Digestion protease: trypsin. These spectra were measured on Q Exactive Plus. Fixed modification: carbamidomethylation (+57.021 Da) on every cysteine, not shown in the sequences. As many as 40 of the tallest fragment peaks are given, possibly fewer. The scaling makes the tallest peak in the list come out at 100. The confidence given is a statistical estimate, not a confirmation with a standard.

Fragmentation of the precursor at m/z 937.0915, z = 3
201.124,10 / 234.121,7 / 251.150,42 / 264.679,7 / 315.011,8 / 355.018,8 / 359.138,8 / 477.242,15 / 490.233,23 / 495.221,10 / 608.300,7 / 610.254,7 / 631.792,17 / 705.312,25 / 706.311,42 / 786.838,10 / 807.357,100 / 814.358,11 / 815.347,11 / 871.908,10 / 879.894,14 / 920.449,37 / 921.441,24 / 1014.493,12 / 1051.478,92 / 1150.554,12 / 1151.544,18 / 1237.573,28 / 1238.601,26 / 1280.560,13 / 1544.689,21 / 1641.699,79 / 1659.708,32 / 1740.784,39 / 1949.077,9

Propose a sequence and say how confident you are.
1) LHDELTGHMLDM(ox)YSVMLTNDNTSR | 95%
2) LHDELTGHM(ox)LDMYSVMLTNDNTSR | 5%
Positional isomers that this scan does not fully resolve.

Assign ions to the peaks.
477.242 y_4 | 706.311 y_6 | 807.357 y_7 | 920.449 y_8 | 1051.478 y_9 | 1150.554 y_10 | 1237.573 y_11 | 251.150 b_2 | 495.221 b_4 | 608.300 b_5 | 631.792 b_11++ | 705.312 b_12++ | 786.838 b_13++ | 1659.708 b_14 | 879.894 b_15++ | 1641.699 b_14-H2O | 1740.784 b_15-H2O

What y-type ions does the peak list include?
y4, y6, y7, y8, y9, y10 and y11.

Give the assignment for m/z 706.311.
m/z 706.311 corresponds to y_6, i.e. the last 6 residues (NDNTSR), charge 1+.